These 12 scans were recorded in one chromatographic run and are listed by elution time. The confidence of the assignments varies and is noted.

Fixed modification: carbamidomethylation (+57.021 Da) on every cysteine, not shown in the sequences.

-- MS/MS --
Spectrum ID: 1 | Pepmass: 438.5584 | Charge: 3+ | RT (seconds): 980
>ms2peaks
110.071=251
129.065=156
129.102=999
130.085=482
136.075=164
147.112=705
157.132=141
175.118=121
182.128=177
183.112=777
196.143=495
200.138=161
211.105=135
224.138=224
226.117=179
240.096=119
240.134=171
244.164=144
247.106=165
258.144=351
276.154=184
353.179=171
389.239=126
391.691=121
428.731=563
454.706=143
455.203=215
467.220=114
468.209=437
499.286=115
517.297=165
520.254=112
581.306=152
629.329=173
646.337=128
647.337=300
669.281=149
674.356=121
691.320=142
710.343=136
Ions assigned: 129.102 y_1-H2O+; 130.085 y_1-NH3+; 147.112 y_1+; 224.138 b_2-H2O+; 258.144 y_2-NH3+; 353.179 b_3-H2O+; 454.706 b_8-H2O++; 455.203 b_8-NH3++; 468.209 b_4-H2O+; 499.286 y_4-H2O+; 517.297 y_4+; 520.254 b_9++; 669.281 b_6+
Ranking: {"QIEDS(-h2o)NKELQK": "35%", "QIED(-h2o)SNKELQK": "30%", "QIE(-h2o)DSNKELQK": "20%"}

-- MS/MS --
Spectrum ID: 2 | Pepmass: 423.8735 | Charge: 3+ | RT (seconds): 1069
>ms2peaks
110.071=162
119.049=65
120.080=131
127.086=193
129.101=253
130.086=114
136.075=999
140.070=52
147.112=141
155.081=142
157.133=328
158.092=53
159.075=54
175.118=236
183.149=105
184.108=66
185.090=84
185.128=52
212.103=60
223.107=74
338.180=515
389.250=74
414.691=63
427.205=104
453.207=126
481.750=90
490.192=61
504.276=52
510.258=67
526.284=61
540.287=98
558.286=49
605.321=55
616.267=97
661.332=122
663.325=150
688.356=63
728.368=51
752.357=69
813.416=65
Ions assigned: 129.101 y_1-H2O+; 130.086 y_1-NH3+; 136.075 immonium Y; 147.112 y_1+; 223.107 a_2+; 389.250 y_3+; 481.750 y_8++; 504.276 y_4+; 510.258 y_9++; 605.321 y_5+; 688.356 y_6-CH4SO+; 752.357 y_6+
Ranking: {"YSGPIM(ox)TN(deam)NKK": "95%", "YSGPIM(ox)TNN(deam)KK": "5%"}
Modifications: oxidation on M6 and deamidation on N8
Mass error: -6.6 ppm
Backbone bonds with an ion: 7 of 10
Order not shown by the fragments: Y1-S2, P4-I5, N9-K10

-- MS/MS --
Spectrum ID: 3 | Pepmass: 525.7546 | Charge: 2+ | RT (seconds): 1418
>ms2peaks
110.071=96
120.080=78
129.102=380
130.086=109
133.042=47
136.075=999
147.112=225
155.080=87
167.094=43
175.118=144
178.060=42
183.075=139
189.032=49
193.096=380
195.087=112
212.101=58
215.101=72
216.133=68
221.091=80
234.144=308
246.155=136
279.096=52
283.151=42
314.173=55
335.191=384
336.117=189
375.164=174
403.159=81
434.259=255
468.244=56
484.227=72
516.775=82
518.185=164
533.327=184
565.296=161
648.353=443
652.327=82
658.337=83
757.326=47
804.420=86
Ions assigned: 129.102 y_1-H2O+; 130.086 y_1-NH3+; 136.075 immonium Y; 147.112 y_1+; 155.080 a_2+; 183.075 b_2+; 193.096 GY-CO internal; 212.101 a_3+; 215.101 DV internal; 216.133 y_2-H2O+; 221.091 GY internal; 234.144 y_2+; 279.096 YD internal; 335.191 y_3+; 336.117 GYD internal; 375.164 a_4+; 403.159 b_4+; 434.259 y_4+; 518.185 b_5+; 533.327 y_5+; 648.353 y_6+
Ranking: {"(pyro)-EAGYDVVTSK": "75%"}

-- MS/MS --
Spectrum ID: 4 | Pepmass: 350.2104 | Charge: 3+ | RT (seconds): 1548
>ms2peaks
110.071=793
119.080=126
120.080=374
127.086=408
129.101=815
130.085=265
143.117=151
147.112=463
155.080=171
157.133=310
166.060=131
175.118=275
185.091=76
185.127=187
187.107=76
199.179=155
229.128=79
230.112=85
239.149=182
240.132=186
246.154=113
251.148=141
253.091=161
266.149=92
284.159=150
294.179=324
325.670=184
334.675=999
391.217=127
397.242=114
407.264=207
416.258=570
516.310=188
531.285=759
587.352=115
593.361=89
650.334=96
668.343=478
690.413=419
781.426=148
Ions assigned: 120.080 immonium F; 129.101 y_1-H2O+; 130.085 y_1-NH3+; 147.112 y_1+; 230.112 b_2+; 266.149 PSV-H2O internal; 284.159 PSV internal; 294.179 y_2+; 397.242 PSVL internal; 407.264 y_3+; 593.361 y_5+; 690.413 y_6+
Ranking: {"TQKPSVLFK at M+1": "99%"}
Modifications: none
Backbone bonds with an ion: 6 of 8
Order not shown by the fragments: T1-Q2, S5-V6

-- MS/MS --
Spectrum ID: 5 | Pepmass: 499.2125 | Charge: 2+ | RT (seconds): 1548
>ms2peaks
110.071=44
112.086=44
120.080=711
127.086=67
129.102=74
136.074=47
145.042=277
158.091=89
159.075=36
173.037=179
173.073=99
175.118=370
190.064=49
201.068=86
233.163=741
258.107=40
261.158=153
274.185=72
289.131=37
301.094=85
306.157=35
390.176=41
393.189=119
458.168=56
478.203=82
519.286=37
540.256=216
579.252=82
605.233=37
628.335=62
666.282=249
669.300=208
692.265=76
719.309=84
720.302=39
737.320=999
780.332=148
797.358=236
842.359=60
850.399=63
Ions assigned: no assignments
Ranking: unknown

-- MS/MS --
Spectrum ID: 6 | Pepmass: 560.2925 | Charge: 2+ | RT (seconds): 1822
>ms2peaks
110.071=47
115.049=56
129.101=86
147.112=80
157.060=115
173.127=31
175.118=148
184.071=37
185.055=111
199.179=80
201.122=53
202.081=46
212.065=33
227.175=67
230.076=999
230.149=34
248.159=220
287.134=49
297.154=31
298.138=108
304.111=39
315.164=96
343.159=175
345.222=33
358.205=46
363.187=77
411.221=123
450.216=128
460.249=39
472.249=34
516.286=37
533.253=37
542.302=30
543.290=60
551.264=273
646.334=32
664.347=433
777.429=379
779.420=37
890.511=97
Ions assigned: 129.101 y_1-H2O+; 147.112 y_1+; 199.179 II-CO internal; 202.081 a_2+; 212.065 b_2-H2O+; 227.175 II internal; 230.076 b_2+; 230.149 y_2-H2O+; 248.159 y_2+; 304.111 TSD internal; 315.164 a_3+; 343.159 b_3+; 363.187 y_3+; 450.216 y_4+; 533.253 y_5-H2O+; 551.264 y_5+; 646.334 y_6-H2O+; 664.347 y_6+; 777.429 y_7+; 890.511 y_8+
Ranking: {"NN(deam)IIITSDTK": "55%", "N(deam)NIIITSDTK": "40%"}

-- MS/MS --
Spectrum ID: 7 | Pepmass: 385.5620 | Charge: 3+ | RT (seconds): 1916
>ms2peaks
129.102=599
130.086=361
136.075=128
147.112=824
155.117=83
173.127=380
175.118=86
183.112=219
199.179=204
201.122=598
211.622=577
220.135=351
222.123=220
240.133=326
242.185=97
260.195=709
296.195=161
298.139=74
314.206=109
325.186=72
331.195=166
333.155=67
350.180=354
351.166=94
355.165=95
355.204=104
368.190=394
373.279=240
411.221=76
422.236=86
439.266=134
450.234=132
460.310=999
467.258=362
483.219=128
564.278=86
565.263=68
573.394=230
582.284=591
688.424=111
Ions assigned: 129.102 y_1-H2O+; 130.086 y_1-NH3+; 147.112 y_1+; 173.127 IS-CO internal; 183.112 IS-H2O internal; 201.122 IS internal; 222.123 b_2-H2O+; 240.133 b_2+; 242.185 y_2-H2O+; 260.195 y_2+; 296.195 ISL-H2O internal; 314.206 ISL internal; 350.180 b_3-H2O+; 351.166 b_3-NH3+; 368.190 b_3+; 373.279 y_3+; 439.266 a_4+; 450.234 b_4-NH3+; 460.310 y_4+; 467.258 b_4+; 564.278 b_5-H2O+; 565.263 b_5-NH3+; 573.394 y_5+; 582.284 b_5+; 688.424 y_6+
Ranking: {"(pyro)-EKQVDISLIK": "75%"}

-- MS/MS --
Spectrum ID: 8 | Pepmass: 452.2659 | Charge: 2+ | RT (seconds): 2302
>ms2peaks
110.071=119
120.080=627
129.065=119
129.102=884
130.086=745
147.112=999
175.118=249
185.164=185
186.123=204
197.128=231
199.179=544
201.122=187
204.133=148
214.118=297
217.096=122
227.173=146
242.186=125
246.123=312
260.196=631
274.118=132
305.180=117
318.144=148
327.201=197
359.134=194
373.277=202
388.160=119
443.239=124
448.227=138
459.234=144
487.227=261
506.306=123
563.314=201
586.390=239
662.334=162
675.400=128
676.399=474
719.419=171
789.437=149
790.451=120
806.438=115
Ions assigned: 120.080 immonium F; 129.102 y_1-H2O+; 130.086 y_1-NH3+; 147.112 y_1+; 242.186 y_2-H2O+; 260.196 y_2+; 318.144 b_3+; 327.201 NVI internal; 373.277 y_3+; 586.390 y_5+
Ranking: {"T(-h2o)SFNVILK": "50%", "TS(-h2o)FNVILK": "40%"}

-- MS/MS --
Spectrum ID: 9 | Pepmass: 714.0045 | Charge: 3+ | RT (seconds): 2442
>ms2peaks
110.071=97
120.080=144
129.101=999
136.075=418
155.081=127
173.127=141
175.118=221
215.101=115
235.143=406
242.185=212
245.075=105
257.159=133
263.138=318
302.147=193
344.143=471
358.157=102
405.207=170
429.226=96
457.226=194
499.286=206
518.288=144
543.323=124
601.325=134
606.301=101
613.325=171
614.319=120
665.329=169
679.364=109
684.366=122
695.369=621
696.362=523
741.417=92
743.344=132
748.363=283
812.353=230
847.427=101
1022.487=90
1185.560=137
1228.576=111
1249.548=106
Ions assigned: 110.071 immonium H; 136.075 immonium Y; 175.118 y_1+; 235.143 a_2+; 263.138 b_2+; 606.301 y_5+; 679.364 y_6-CH4SO+; 1185.560 y_10-CH4SO+; 1249.548 y_10+
Ranking: {"VYLCGPTVYDEVHIGNM(ox)R at M+1": "30%"}

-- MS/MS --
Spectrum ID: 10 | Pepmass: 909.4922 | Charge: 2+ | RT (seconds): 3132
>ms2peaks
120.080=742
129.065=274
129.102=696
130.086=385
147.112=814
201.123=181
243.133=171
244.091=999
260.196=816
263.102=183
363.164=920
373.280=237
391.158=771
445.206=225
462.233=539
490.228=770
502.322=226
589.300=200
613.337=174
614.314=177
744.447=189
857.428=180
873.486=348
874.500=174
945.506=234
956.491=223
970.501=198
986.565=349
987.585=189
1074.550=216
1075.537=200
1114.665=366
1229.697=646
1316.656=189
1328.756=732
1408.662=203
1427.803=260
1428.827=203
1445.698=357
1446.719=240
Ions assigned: 120.080 immonium F; 129.065 b_2+; 129.102 y_1-H2O+; 130.086 y_1-NH3+; 147.112 y_1+; 243.133 LE internal; 244.091 b_3+; 260.196 y_2+; 263.102 DF internal; 363.164 a_4+; 373.280 y_3+; 391.158 b_4+; 462.233 a_5+; 490.228 b_5+; 502.322 y_4+; 589.300 b_6+; 744.447 y_6+; 873.486 y_7+; 945.506 b_9+; 986.565 y_8+; 1074.550 b_10+; 1114.665 y_9+; 1229.697 y_10+; 1316.656 b_12+; 1328.756 y_11+; 1445.698 b_13+
Ranking: {"GADFVVDKLELEEIIK": "99%"}
Modifications: none
Mass error: -6.8 ppm
Backbone bonds with an ion: 13 of 15
Order not shown by the fragments: G1-A2, L11-E12

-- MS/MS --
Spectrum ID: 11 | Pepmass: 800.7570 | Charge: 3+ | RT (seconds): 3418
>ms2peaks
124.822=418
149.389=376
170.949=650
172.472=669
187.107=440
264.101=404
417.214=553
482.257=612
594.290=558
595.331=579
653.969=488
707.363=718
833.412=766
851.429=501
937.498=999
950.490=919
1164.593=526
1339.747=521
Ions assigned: 187.107 SV internal; 417.214 b_8-H2O++; 482.257 y_4+; 594.290 b_5+; 707.363 b_6+; 833.412 b_8-H2O+; 851.429 b_8+; 937.498 y_8+; 950.490 b_9+; 1164.593 b_11+
Ranking: {"IHDN(deam)LIGSVVDVSLNEVLTFSK": "80%"}

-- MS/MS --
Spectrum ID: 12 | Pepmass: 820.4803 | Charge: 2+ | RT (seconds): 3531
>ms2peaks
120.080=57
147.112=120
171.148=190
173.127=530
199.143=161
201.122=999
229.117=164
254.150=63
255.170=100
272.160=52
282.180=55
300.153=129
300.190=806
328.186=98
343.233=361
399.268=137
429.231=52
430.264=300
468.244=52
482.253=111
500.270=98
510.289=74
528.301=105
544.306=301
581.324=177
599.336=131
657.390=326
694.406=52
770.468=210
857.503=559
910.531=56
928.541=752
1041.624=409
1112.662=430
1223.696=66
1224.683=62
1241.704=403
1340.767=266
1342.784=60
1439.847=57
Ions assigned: 147.112 y_1+; 171.148 VV-CO internal; 173.127 a_2+; 199.143 VV internal; 201.122 b_2+; 229.117 VE internal; 254.150 LAS-H2O internal; 272.160 LAS internal; 282.180 b_3-H2O+; 300.153 VEA internal; 300.190 b_3+; 328.186 VVE internal; 343.233 y_3+; 430.264 y_4+; 510.289 b_5-H2O+; 528.301 b_5+; 544.306 y_5+; 581.324 b_6-H2O+; 599.336 b_6+; 657.390 y_6+; 694.406 b_7-H2O+; 770.468 y_7+; 857.503 y_8+; 910.531 y_9-H2O+; 928.541 y_9+; 1041.624 y_10+; 1112.662 y_11+; 1223.696 y_12-H2O+; 1224.683 y_12-NH3+; 1241.704 y_12+; 1340.767 y_13+; 1439.847 y_14+
Ranking: {"SIVVEALASLLNSPVK": "99%"}
Modifications: none
Mass error: -5.8 ppm
Backbone bonds with an ion: 13 of 15
Order not shown by the fragments: S1-I2, P14-V15

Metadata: The digest was prepared with trypsin. The fragmentation method was HCD, and the measurements were made on Orbitrap Exploris 480.